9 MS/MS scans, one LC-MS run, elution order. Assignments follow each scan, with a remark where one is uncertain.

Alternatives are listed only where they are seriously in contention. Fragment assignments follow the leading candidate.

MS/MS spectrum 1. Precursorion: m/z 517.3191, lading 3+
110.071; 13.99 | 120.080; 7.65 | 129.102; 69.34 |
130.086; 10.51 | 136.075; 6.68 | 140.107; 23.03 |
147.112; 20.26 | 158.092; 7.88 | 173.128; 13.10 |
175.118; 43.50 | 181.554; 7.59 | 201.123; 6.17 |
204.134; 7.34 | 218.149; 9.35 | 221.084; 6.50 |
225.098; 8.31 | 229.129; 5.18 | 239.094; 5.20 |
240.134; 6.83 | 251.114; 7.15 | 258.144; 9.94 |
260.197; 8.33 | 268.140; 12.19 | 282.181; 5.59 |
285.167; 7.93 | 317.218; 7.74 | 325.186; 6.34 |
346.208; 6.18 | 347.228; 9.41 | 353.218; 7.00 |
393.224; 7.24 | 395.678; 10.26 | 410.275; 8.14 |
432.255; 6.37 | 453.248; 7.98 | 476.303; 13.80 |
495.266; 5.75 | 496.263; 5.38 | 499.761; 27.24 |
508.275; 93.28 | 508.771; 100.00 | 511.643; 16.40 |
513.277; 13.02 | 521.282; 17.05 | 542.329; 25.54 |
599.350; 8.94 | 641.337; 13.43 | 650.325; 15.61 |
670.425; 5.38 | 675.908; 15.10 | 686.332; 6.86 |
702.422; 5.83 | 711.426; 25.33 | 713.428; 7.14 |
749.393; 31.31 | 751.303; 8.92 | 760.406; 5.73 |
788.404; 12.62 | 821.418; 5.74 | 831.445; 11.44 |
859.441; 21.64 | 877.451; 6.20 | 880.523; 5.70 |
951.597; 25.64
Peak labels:
y1 +K: 147.112
y2 +A: 218.149
y4 +GA: 346.208
y6 +PV: 542.329
y7 +K: 670.425
y9 +PK[Propionyl]: 951.597
y9++: 476.303
y13++: 675.908
y14++ +A: 711.426
b6: 599.350
b8 +PK[Propionyl]: 880.523
b14++: 702.422
y1-H2O: 129.102
y1-NH3: 130.086
y2-NH3: 201.123
b3-NH3: 240.134
b3-H2O++: 120.080
b8-NH3++: 432.255
prec-NH3+++: 511.643
internal PVGA: 325.186
internal PK[Propionyl]K: 410.275
ID: KAGGTK[Propionyl]PK[Propionyl]KPVGAAK
Certainty: moderate, 70%
Alternative assignments: other (very low, 30%)

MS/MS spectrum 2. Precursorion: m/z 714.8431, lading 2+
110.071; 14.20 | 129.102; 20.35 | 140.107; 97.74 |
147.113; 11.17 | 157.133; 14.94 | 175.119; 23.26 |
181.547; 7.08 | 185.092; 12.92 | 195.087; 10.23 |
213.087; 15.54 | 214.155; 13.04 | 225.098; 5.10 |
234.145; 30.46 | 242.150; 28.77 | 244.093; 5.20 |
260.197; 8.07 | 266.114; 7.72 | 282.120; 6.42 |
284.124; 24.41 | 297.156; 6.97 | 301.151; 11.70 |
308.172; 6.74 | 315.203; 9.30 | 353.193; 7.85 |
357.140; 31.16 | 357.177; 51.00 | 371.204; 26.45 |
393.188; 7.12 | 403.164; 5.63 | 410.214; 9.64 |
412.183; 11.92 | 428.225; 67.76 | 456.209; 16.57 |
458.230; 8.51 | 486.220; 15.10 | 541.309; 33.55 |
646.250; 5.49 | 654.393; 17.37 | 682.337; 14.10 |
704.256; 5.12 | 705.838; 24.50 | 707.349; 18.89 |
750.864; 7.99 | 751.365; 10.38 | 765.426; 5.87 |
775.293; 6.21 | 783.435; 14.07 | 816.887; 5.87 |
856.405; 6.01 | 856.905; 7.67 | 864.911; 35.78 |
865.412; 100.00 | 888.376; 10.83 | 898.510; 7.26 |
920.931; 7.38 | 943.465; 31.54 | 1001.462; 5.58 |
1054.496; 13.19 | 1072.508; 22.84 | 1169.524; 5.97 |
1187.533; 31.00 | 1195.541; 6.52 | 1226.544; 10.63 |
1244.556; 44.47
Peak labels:
y1 +K: 147.113
y2 +S: 234.145
y3 +H: 371.204
y4 +G: 428.225
y5 +L: 541.309
y6 +L: 654.393
y7 +E: 783.435
y8 +C[Carbamidomethyl]: 943.465
y9 +E: 1072.508
y10 +D: 1187.533
y11 +G: 1244.556
b2 +K[Propionyl]G: 242.150
b3 +D: 357.177
b4 +E: 486.220
b5 +C[Carbamidomethyl]: 646.250
b6 +E: 775.293
b7 +L: 888.376
b8 +L: 1001.462
b10 +GH: 1195.541
y1-H2O: 129.102
y3-H2O: 353.193
y4-H2O: 410.214
y7-H2O: 765.426
y9-H2O: 1054.496
y10-H2O: 1169.524
y11-H2O: 1226.544
a1: 157.133
a2: 214.155
prec-H2O++: 705.838
internal GH: 195.087
internal HS: 225.098
internal GHS: 282.120
internal LGH: 308.172
internal C[Carbamidomethyl]EL: 403.164
imm. H: 110.071
ID: K[Propionyl]GDEC[Carbamidomethyl]ELLGHSK
Certainty: moderate, 75%
Alternative assignments: [Propionyl]-KGDEC[Carbamidomethyl]ELLGHSK (very low, 15%)

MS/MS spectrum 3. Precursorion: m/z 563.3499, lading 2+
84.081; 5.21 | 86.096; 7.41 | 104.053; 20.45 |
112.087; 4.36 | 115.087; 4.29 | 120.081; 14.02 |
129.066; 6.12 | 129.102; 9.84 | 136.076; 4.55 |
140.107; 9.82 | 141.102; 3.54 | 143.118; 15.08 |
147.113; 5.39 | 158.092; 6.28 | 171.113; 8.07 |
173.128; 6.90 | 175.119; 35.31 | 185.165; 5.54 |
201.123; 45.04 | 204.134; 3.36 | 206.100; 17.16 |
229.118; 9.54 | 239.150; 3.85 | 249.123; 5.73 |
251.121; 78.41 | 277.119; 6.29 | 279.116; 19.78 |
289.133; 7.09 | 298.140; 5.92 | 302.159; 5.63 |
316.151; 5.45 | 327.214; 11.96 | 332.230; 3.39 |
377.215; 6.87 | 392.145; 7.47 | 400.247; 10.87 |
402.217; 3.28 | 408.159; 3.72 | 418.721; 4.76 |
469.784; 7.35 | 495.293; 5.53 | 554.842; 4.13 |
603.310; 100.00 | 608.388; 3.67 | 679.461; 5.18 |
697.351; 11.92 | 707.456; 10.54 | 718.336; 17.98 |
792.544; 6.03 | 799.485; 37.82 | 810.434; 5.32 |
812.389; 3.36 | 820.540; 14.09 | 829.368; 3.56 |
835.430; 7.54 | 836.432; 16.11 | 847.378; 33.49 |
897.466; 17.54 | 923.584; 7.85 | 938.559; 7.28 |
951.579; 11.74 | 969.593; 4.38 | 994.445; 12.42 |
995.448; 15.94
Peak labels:
y1 +R: 175.119
y6: 799.485
y6++: 400.247
b2 +AV: 171.113
b3 +R: 327.214
b5 +PK[Propionyl]: 608.388
b6 +V: 707.456
b7 +L: 820.540
b8 +M: 951.579
y1-NH3: 158.092
y2-NH3: 289.133
y3-NH3: 402.217
y7-NH3: 938.559
y7-NH3++: 469.784
a2: 143.118
a6: 679.461
a7: 792.544
a8: 923.584
imm. L/I: 86.096
imm. M: 104.053
imm. R-NH3: 112.087
ID: AVRPK[Propionyl]VLMR
Certainty: high, 90%
Alternative assignments: n/a
Molecular formula: C50H92N16O11S; Calculated monoisotopic mass: 1124.6852 Da; Precursor mass error: +0.0 ppm; Stretches of unproven order: A1-V2, P4-K5

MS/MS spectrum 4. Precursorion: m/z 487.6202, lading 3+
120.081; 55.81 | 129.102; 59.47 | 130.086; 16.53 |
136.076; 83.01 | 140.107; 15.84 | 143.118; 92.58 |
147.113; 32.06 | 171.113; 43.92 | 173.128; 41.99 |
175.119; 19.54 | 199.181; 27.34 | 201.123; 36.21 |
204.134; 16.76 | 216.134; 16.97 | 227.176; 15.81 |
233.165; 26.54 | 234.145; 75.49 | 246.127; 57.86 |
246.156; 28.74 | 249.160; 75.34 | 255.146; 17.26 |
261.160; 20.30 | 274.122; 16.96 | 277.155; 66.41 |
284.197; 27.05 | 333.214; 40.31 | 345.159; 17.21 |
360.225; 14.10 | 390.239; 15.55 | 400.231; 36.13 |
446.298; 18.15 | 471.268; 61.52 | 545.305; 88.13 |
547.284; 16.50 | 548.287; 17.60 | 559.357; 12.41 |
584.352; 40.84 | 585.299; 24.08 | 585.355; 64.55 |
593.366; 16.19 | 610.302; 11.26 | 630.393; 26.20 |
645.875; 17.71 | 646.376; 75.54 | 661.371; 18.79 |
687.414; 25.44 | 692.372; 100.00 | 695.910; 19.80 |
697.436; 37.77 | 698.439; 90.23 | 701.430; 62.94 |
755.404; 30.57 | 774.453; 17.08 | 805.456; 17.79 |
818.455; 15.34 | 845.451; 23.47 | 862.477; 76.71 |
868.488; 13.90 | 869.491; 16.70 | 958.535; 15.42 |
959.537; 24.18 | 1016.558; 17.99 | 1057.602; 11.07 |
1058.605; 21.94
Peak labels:
y1 +K: 147.113
y2 +S: 234.145
y3 +V: 333.214
y4 +I: 446.298
y5 +F: 593.366
y10++: 645.875
b2 +AV: 171.113
b6: 755.404
b7 +L: 868.488
y1-H2O: 129.102
y1-NH3: 130.086
y2-H2O: 216.134
y9-NH3++: 545.305
a2: 143.118
internal FIV: 360.225
internal K[Propionyl]RED: 585.299
imm. F: 120.081
ID: AVK[Propionyl]REDLFIVSK
Certainty: high, 85%
Alternative assignments: other (very low, 15%)
Molecular formula: C67H113N17O19; Calculated monoisotopic mass: 1459.8399 Da; Precursor mass error: -0.7 ppm; Stretches of unproven order: A1-V2, K3-D6

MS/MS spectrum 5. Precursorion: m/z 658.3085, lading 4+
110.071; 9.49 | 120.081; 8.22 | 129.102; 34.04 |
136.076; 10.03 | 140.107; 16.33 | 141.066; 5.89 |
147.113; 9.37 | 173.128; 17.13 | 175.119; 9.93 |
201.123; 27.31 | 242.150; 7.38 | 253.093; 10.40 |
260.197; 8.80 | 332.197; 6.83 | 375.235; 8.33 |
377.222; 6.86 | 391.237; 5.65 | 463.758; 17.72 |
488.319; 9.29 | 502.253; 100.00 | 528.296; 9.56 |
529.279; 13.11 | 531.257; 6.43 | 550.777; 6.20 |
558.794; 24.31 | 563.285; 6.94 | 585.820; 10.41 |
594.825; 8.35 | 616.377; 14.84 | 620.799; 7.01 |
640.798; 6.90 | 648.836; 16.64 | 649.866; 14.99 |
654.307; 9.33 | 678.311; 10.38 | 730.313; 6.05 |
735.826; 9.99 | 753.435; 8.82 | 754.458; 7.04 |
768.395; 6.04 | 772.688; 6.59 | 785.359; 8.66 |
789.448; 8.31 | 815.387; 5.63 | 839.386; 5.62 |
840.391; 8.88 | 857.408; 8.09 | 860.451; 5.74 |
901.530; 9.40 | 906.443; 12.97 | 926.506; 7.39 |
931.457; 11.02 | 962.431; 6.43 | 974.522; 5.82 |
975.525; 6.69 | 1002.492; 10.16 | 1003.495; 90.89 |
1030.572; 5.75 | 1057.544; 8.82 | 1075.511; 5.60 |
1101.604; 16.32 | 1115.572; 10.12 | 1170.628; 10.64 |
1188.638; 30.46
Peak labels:
y1 +R: 175.119
y3 +SL: 375.235
y4 +L: 488.319
y5 +Q: 616.377
y6 +H: 753.435
y6++: 377.222
y9++ +ENE: 563.285
y10++ +D: 620.799
y18+++: 772.688
y19+++ +K: 815.387
b6: 730.313
imm. H: 110.071
imm. F: 120.081
imm. Y: 136.076
ID: ADKDYHFK[Carbamidomethyl]VDNDENEHQLSLR
Certainty: very low, 25%
Alternative assignments: other (moderate, 75%)

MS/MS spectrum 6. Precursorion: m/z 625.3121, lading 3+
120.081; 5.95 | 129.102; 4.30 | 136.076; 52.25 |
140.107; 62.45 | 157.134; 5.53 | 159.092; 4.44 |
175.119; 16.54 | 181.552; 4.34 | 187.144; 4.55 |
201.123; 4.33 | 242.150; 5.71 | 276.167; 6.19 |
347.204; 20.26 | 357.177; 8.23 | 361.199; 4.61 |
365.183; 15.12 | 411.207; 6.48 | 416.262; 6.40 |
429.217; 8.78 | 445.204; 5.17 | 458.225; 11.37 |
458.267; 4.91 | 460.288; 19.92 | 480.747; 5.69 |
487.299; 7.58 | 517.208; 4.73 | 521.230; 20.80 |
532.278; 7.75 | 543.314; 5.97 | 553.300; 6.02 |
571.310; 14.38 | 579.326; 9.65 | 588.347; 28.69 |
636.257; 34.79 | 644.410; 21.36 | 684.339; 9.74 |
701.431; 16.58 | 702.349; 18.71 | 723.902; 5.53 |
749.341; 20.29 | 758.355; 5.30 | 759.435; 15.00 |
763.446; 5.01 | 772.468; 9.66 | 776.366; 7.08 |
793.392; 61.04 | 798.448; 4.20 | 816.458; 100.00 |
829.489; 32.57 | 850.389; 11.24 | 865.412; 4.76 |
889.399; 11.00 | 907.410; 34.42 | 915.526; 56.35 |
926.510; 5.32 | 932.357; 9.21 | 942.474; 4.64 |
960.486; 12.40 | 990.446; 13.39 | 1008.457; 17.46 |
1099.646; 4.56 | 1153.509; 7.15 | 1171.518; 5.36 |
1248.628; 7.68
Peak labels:
y1 +R: 175.119
y3 +QK[Propionyl]: 487.299
y4 +T: 588.347
y5 +L: 701.431
y6 +A: 772.468
y7 +G: 829.489
b4: 517.208
b7 +WDN: 932.357
imm. W: 159.092
ID: IC[Carbamidomethyl]DQWDNLGALTQK[Propionyl]R
Certainty: low, 40%
Alternative assignments: other (low, 60%)

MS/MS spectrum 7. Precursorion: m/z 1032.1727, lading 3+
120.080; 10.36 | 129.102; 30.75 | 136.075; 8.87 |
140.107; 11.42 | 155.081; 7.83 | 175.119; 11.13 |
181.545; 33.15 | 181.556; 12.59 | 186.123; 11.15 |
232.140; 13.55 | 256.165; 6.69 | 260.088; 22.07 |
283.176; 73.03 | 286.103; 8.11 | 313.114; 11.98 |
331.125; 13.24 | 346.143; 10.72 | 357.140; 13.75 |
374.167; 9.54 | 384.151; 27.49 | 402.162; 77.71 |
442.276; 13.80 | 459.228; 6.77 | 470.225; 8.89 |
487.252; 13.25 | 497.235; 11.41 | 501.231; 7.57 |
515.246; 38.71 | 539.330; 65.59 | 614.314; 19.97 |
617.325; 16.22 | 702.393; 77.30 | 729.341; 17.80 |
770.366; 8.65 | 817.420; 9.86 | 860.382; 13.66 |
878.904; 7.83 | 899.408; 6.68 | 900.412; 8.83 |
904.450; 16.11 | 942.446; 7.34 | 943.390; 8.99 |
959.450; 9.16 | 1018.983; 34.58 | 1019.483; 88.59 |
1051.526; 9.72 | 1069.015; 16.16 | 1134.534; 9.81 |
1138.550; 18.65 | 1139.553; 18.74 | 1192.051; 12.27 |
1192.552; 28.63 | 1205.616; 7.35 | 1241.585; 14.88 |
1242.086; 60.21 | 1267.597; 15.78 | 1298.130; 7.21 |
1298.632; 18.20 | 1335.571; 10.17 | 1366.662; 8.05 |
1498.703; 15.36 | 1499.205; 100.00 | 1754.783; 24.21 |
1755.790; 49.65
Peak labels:
y1 +R: 175.119
y2 +G: 232.140
y4 +PL: 442.276
y5 +P: 539.330
y6 +Y: 702.393
y13++: 770.366
b3 +SGD: 260.088
b4 +A: 331.125
b5 +A: 402.162
b6 +I: 515.246
b7 +V: 614.314
b4-H2O: 313.114
b5-H2O: 384.151
b6-H2O: 497.235
b17-NH3++: 899.408
a5: 374.167
a6: 487.252
internal AAI: 256.165
imm. F: 120.080
imm. Y: 136.075
ID: SGDAAIVEM[Oxidation]VPGK[Propionyl]PMC[Carbamidomethyl]VESFSQYPPLGR
Certainty: very low, 25%
Alternative assignments: SGDAAIVEMVPGK[Propionyl]PM[Oxidation]C[Carbamidomethyl]VESFSQYPPLGR (very low, 15%); other (low, 60%)

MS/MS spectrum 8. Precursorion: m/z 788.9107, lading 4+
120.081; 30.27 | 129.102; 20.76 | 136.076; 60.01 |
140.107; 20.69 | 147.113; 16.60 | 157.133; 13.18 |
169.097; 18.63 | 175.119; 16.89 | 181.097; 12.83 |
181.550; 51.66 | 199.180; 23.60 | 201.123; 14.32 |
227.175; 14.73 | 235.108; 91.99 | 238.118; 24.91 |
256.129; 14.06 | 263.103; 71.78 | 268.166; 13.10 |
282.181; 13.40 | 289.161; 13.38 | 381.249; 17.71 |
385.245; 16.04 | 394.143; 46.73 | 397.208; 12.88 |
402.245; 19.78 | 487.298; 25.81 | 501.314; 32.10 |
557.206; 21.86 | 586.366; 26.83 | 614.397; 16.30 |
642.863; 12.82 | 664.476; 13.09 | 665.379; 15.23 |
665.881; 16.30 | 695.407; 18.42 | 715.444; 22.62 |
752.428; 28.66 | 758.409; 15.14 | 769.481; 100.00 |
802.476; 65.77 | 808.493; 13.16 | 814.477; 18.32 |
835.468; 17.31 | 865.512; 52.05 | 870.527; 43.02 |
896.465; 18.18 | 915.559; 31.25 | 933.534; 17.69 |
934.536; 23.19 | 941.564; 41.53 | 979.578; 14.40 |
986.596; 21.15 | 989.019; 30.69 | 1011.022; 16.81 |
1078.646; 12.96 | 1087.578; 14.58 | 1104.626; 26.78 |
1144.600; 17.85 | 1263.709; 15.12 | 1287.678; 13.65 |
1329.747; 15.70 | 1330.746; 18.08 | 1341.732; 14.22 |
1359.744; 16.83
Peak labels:
y1 +K: 147.113
y6: 769.481
y6++: 385.245
y7 +T: 870.527
y8 +A: 941.564
y9 +Y: 1104.626
y12 +GPT: 1359.744
b2 +DF: 263.103
b3 +M: 394.143
b4 +Y: 557.206
y1-H2O: 129.102
y11-H2O++: 642.863
y12-H2O: 1341.732
a2: 235.108
internal GPT-H2O: 238.118
internal GPT: 256.129
internal LGP: 268.166
internal PK[Propionyl]V: 381.249
internal PKDQLL: 695.407
imm. F: 120.081
imm. Y: 136.076
ID: DFMYVSQDPKDQLLLGPTYATPK[Propionyl]VLEK
Certainty: low, 40%
Alternative assignments: other (low, 60%)

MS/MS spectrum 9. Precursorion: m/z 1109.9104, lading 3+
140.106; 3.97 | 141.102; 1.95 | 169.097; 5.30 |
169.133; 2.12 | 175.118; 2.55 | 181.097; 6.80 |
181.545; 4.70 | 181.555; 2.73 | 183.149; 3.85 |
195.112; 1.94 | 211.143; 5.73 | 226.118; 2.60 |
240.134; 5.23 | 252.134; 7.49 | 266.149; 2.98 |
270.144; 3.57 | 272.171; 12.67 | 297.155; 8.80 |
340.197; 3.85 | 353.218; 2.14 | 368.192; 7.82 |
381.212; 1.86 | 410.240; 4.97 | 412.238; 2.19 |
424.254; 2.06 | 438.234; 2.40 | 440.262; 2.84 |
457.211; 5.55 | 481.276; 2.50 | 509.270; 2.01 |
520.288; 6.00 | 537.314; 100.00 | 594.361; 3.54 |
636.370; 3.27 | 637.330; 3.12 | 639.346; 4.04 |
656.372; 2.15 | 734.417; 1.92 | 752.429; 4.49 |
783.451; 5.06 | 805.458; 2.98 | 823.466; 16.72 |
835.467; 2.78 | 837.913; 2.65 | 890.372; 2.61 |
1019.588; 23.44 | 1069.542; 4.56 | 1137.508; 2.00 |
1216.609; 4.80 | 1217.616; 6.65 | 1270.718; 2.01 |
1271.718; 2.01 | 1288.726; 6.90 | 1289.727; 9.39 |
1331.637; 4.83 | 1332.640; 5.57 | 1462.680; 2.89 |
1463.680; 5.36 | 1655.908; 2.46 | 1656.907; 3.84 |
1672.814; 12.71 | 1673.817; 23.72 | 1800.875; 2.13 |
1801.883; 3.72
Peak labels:
y1 +R: 175.118
y2 +P: 272.171
y4 +PA: 440.262
y5 +P: 537.314
y7 +FV: 783.451
y10 +GND: 1069.542
y11 +F: 1216.609
y12 +D: 1331.637
y13 +M: 1462.680
y15 +PL: 1672.814
y17 +GA: 1800.875
b3 +K[Propionyl]PA: 353.218
b4 +A: 424.254
b5 +G: 481.276
b6 +L: 594.361
b8 +SA: 752.429
b9 +A: 823.466
b9++: 412.238
b11 +PV: 1019.588
b14 +PTA: 1288.726
b19: 1655.908
y5-NH3: 520.288
b8-H2O: 734.417
b9-H2O: 805.458
b14-H2O: 1270.718
internal PA-CO: 141.102
internal PA: 169.097
internal PL-CO: 183.149
internal PP: 195.112
internal PL: 211.143
internal GAP: 226.118
internal PAA: 240.134
internal PTA-H2O: 252.134
internal PPA: 266.149
internal PTA: 270.144
internal PAAG: 297.155
internal PAAGA: 368.192
internal PAAGL: 410.240
internal PTAPA: 438.234
internal PLMD: 457.211
internal PTAPAA: 509.270
y11 isotope: 1217.616
b14-H2O isotope: 1271.718
b14 isotope: 1289.727
y12 isotope: 1332.640
b19 isotope: 1656.907
y15 isotope: 1673.817
y17 isotope: 1801.883
ID: K[Propionyl]PAAGLSAAPVPTAPAAGAPLMDFGNDFVPPAPR
Certainty: moderate, 65%
Alternative assignments: [Propionyl]-KPAAGLSAAPVPTAPAAGAPLMDFGNDFVPPAPR (very low, 25%)

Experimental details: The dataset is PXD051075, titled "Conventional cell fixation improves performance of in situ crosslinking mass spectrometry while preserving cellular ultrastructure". Organisms in this study: Escherichia coli and Homo sapiens. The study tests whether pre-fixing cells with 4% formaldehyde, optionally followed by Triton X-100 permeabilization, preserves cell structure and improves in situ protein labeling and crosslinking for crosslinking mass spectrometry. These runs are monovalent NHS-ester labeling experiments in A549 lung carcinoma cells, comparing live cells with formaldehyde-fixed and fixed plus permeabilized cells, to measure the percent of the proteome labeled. Recorded for this sample: strain: A549; material: cells; treatment: no fixation; dose: 1 mM labeling reagent; time: 30 min labeling; medium: Ham's F-12K with 10% FBS. Protease for the digest: trypsin. Instrument: Orbitrap Eclipse (fragmentation by HCD).